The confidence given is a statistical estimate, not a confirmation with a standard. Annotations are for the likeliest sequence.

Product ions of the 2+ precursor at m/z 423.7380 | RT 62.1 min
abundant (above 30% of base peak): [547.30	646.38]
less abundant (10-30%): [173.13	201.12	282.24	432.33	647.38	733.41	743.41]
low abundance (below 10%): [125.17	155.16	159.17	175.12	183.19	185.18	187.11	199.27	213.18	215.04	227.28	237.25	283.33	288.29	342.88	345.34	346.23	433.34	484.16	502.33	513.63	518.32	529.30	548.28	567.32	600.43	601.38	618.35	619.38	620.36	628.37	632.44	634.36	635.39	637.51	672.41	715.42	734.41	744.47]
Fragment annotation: 345.34 is y(3) +GLR, 432.33 is y(4) +S, 547.30 is y(5) +D, 646.38 is y(6) +V, 733.41 is y(7) +S, 201.12 is b(2) +LS, 529.30 is y(5)-H2O, 628.37 is y(6)-H2O, 715.42 is y(7)-H2O, 282.24 is b(3)-H2O, 173.13 is a(2), 433.34 is y(4) 13C, 548.28 is y(5) 13C, 647.38 is y(6) 13C, 734.41 is y(7) 13C
Matches:
* LSVDSGLR: near certain
Formula: C35H63N11O13 | Theoretical neutral mass: 845.4607 Da | Precursor mass error: +0.9 ppm | Bonds covered: 5 of 7 | Organism: Bdellovibrio bacteriovorus | Neutral mass: 845.461 Da

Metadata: The sample: organism: Bdellovibrio bacteriovorus; material: cells; extract: sucrose gradient top fraction (soluble cytosolic proteins); method: LTQ Orbitrap Velos, CID, 120 min stepped gradient. enzyme=trypsin. Fragmentation | CID. Fragments were measured at unit resolution, so match them within 0.5 m/z.